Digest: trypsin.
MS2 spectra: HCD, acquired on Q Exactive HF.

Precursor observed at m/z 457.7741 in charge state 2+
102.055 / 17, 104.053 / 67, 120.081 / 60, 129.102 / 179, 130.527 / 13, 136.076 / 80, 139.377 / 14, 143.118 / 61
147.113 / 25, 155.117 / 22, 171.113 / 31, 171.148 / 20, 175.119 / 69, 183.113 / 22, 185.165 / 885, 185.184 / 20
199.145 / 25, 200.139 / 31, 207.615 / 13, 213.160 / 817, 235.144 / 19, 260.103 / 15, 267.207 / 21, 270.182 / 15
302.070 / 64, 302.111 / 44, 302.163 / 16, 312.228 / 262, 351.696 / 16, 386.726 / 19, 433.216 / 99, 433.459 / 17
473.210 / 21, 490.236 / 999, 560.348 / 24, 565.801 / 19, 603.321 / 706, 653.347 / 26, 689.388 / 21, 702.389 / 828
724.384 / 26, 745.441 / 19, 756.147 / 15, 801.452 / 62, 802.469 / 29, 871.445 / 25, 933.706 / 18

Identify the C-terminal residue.
Arginine (R)

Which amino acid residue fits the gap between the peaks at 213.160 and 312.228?
The step is 99.068; valine (V) has residue mass 99.068 and matches it.

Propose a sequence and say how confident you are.
LVVLGGSNR
Match probability: 0.99
Also possible: nothing close

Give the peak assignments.
143.118 LG-28 internal, 171.113 LG internal, 171.148 VV-28 internal, 175.119 y1, 185.165 a2, 199.145 VV internal, 213.160 b2, 270.182 VLG internal, 302.163 y6^2, 312.228 b3, 351.696 y7^2, 433.216 y4, 473.210 y5-17, 490.236 y5, 603.321 y6, 702.389 y7, 801.452 y8